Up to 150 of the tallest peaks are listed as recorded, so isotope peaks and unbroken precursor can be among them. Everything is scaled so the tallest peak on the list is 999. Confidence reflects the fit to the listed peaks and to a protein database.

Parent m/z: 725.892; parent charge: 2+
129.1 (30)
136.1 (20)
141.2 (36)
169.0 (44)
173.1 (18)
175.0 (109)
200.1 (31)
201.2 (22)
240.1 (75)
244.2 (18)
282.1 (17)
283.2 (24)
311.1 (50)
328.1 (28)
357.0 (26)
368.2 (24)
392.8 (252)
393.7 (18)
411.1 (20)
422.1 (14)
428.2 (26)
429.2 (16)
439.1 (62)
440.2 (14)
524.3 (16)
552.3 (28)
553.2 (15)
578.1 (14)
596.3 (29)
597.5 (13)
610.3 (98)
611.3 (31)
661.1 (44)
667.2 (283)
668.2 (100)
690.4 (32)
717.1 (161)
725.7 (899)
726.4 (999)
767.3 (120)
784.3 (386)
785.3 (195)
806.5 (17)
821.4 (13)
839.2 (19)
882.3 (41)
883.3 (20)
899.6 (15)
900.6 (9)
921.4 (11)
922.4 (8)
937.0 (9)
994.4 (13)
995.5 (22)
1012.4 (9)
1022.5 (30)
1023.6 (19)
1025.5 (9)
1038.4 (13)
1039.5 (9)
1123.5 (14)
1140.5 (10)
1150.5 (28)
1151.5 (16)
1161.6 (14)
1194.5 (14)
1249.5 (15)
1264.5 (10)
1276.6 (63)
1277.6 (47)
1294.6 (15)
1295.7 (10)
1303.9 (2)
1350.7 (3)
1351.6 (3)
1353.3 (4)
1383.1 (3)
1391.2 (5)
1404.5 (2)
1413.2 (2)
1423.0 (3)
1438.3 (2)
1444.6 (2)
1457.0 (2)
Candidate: APAAQLDPQLRDR
How sure: confident
Matched intensity: 46%
Backbone bonds with an ion: 9 of 12
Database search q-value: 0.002
From protein: Pyruvate carboxylase (LOC108715122, A0A1L8GCZ4)
Protein's organism: Xenopus laevis
Peptide ends: one end was not made by the enzyme
What each peak is: 141.2 is a2, 169.0 is b2, 175.0 is y1, 240.1 is b3, 283.2 is a4, 311.1 is b4, 392.8 is y6 2+, 422.1 is b5-NH3, 428.2 is y3-H2O, 439.1 is b5, 440.2 is b5 isotope, 524.3 is a6, 552.3 is b6, 667.2 is b7, 668.2 is b7 isotope, 690.4 is y12 2+, 717.1 is precursor-H2O 2+, 767.3 is y6-NH3, 784.3 is y6, 785.3 is y6 isotope, 882.3 is y7-NH3, 883.3 is y7-NH3 isotope, 995.5 is y8-NH3, 1012.4 is y8, 1123.5 is y9-NH3, 1140.5 is y9, 1161.6 is b11, 1194.5 is y10-NH3, 1264.5 is y11-H2O, 1276.6 is b12, 1277.6 is b12 isotope

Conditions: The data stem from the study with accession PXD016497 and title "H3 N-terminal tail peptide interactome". The sample comes from Xenopus laevis. Conditions of this sample: material: egg extract; extract: biotinylated H3.3 N-terminal tail peptide pull-down, streptavidin beads. Enzyme: trypsin. Fragmentation was carried out by HCD, with Orbitrap Fusion as the instrument. Low-resolution MS/MS; allow 0.5 m/z on fragment masses.